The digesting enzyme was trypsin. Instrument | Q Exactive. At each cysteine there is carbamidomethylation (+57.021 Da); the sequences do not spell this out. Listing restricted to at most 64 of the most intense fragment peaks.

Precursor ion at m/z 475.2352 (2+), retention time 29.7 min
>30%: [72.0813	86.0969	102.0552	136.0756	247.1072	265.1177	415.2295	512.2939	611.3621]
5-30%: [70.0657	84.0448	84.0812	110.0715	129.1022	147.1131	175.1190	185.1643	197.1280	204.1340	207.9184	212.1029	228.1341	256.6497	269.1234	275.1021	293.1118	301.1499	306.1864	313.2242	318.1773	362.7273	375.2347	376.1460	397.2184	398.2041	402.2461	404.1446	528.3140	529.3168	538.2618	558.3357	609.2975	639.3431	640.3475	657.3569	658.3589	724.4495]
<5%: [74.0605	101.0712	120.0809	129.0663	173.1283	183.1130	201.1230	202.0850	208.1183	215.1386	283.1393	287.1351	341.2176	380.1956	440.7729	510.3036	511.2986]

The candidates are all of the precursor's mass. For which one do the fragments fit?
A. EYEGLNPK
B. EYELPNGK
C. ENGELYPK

Best fit: B
b and y ion matches: 4 for A, 8 for B and 1 for C.

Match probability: 0.99
Fragment matches:
ion	m/z
immonium P	70.0657
immonium E-H2O	84.0448
immonium K-NH3	84.0812
immonium L/I	86.0969
a1+	102.0552
y1-H2O+	129.1022
immonium Y	136.0756
y1+	147.1131
y2+	204.1340
y4++	208.1183
int PN	212.1029
a2+	265.1177
int PNG	269.1234
b2-H2O+	275.1021
b2+	293.1118
y3-NH3+	301.1499
y3+	318.1773
y4-H2O+	397.2184
y4-NH3+	398.2041
b3-H2O+	404.1446
y4+	415.2295
y5+	528.3140
y6-H2O+	639.3431
y6+	657.3569